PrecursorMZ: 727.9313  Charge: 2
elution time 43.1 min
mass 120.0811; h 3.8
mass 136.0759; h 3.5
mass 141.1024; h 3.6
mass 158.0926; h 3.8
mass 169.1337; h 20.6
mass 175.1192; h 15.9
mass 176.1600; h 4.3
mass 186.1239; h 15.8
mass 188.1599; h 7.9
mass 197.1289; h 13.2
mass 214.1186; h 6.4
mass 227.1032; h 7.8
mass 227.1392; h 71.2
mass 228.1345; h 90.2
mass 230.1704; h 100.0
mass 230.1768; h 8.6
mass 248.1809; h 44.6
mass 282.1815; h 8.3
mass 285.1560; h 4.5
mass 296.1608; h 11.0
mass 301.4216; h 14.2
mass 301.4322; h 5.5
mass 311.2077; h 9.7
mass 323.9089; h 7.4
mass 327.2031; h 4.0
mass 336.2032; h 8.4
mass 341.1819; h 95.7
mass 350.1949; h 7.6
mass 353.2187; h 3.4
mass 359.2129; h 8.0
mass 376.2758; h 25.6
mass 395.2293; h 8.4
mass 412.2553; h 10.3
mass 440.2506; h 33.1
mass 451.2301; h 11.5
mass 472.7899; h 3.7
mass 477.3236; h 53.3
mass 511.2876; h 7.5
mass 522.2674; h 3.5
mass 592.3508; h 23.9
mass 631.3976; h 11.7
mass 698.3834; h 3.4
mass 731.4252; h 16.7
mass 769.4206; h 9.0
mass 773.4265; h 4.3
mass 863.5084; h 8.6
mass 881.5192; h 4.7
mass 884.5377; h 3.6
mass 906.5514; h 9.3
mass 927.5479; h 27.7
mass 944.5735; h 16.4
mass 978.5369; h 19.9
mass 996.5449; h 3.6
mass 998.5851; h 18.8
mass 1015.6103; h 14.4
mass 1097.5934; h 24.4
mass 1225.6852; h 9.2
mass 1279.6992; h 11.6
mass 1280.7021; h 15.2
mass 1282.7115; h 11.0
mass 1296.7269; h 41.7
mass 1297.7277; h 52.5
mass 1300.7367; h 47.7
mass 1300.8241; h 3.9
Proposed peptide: [Acetyl]-ALNVAPVRDTK[TMT6plex] [99%]
Modified residues: acetylation on the N-terminus and a TMT 6/10/11-plex tag on K11; Calculated monoisotopic mass: 1453.8456 Da; Precursor error: +1.7 ppm; Share of listed intensity explained: 47%; Bond coverage: 7 of 10; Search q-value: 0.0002; Protein: Muscleblind-like protein 2 (Mbnl2, Q8C181); Protein positions: 2-12; Species: Mus musculus
Interpreted peaks:
- tag ion, 230.1704
- b3, 341.1819
- b2, 227.1392
- y2, 477.3236
- b4, 440.2506
- y6-NH3, 927.5479
- y1, 376.2758
- y3, 592.3508
- b9, 978.5369
- y7-NH3, 998.5851
- y4-NH3, 731.4252
- y6, 944.5735
- y7, 1015.6103
- a4, 412.2553
- b8, 863.5084
- b5, 511.2876
- NVA internal, 285.1560
- LNV internal, 327.2031
- y6 2+, 472.7899

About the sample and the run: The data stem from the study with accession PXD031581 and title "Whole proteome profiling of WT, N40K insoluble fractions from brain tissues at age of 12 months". Sample from Mus musculus. Sample details: run type: fraction series; material: hippocampus; time: 12 months of age; extract: RIPA-insoluble fraction (8 M urea, 2% SDS); tmt mix: wild type and N40K transgenic; fraction: 35. The digesting enzyme was trypsin. How were the spectra acquired? On Q Exactive HF, using HCD.